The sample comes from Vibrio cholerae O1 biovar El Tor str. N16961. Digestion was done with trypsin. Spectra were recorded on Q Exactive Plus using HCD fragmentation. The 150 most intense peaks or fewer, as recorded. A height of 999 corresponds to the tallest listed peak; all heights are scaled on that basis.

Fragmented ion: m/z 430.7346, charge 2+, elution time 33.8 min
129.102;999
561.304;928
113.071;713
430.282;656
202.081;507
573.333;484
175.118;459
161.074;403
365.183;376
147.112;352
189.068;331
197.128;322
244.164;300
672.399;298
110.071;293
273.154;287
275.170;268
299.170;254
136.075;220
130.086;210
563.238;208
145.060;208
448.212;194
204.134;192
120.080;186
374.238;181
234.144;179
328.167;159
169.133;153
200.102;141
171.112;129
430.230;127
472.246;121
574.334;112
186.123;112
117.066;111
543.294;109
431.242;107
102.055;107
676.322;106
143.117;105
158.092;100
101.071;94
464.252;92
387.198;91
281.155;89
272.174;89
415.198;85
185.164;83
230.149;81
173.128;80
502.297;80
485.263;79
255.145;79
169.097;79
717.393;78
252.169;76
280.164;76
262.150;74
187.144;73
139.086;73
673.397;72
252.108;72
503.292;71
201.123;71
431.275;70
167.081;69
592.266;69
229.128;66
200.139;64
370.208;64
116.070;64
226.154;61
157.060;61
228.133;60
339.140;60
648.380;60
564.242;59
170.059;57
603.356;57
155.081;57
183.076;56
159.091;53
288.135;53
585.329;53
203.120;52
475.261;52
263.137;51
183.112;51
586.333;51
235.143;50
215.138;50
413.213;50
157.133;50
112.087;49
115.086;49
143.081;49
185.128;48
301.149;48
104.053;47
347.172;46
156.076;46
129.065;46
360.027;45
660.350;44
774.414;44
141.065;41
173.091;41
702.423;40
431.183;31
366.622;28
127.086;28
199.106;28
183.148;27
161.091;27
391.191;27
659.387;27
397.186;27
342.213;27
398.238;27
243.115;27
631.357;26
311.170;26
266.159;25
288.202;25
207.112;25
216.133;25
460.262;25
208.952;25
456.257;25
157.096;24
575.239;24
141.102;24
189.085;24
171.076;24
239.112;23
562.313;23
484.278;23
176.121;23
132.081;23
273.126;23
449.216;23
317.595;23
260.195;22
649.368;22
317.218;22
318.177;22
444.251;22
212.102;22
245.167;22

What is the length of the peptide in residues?
Residue count: 9.

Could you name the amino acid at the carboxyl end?
That is lysine (K).

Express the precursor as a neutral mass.
859.455 Da, where the mass equals 2 times (m/z − 1.00728).

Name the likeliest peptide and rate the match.
GMVAQVAGK
Match confidence: 0.99
Competing matches: n/a

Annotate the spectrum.
129.102 (y_1-H2O), 573.333 (y_6), 161.074 (a_2), 147.112 (y_1), 189.068 (b_2), 672.399 (y_7), 275.170 (y_3), 299.170 (internal-VAQ), 130.086 (y_1-NH3), 204.134 (y_2), 374.238 (y_4), 574.334 (y_6 isotope), 186.123 (y_2-H2O), 101.071 (Q immonium), 502.297 (y_5), 673.397 (y_7 isotope), 370.208 (internal-AQVA), 228.133 (internal-VAG), 288.135 (b_3), 104.053 (M immonium), 398.238 (internal-VAQV)

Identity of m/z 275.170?
The peak at m/z 275.170 is the ion y_3, which here means the last 3 residues (AGK), charge 1+.

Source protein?
Fatty acid oxidation complex subunit alpha (fadB, Q9KNI1), residues 238 to 246.

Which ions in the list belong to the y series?
y1, y2, y3, y4, y5, y6 and y7.